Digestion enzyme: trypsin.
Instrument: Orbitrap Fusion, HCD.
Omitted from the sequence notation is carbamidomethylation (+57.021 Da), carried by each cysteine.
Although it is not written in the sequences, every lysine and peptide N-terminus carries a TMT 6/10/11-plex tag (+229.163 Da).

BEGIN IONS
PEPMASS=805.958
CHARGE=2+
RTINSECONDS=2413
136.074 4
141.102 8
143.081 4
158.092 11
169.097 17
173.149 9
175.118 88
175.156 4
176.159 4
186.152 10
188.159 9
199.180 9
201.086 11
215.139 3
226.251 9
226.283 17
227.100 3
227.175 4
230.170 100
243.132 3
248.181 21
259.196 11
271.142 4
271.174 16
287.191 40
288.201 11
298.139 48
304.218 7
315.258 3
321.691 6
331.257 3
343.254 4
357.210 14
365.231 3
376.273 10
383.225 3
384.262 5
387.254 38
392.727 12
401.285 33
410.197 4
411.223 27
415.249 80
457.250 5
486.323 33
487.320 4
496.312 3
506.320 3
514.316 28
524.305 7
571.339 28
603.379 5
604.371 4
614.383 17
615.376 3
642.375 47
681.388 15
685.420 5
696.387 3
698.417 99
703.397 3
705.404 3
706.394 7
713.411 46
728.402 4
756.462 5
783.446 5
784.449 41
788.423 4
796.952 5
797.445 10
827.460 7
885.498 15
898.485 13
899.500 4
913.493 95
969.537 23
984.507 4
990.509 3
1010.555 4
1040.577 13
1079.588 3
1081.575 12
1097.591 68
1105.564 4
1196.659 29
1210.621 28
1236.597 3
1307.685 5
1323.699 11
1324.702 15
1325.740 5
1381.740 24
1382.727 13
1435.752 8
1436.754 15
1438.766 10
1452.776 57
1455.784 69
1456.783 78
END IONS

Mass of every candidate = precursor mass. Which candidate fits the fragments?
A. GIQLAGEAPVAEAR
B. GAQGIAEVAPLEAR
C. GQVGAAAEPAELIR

C, which is GQVGAAAEPAELIR.

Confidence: confident, 99%
Peak labels:
* 141.102 = int PA-CO
* 143.081 = int AA
* 158.092 = y1-NH3
* 169.097 = int PA
* 175.118 = y1
* 199.180 = int LI-CO
* 201.086 = int AE
* 215.139 = int EL-CO
* 227.100 = int EP
* 227.175 = int LI
* 230.170 = tag ion
* 243.132 = int EL
* 259.196 = a1
* 271.174 = y2-NH3
* 287.191 = b1
* 288.201 = y2
* 298.139 = int AEP
* 384.262 = y3-NH3
* 387.254 = a2
* 401.285 = y3
* 411.223 = int PAEL
* 415.249 = b2
* 486.323 = a3
* 496.312 = b3-H2O
* 514.316 = b3
* 524.305 = int PAELI
* 571.339 = b4
* 614.383 = a5
* 642.375 = b5
* 681.388 = y6-NH3
* 685.420 = a6
* 696.387 = b6-NH3
* 698.417 = y6
* 713.411 = b6
* 784.449 = b7
* 796.952 = prec-H2O++
* 797.445 = prec-NH3++
* 827.460 = y7
* 885.498 = a8
* 913.493 = b8
* 969.537 = y9
* 1040.577 = y10
* 1079.588 = y11-H2O
* 1081.575 = b10
* 1097.591 = y11
* 1196.659 = y12
* 1210.621 = b11
* 1307.685 = y13-NH3
* 1323.699 = b12
* 1324.702 = b12 iso1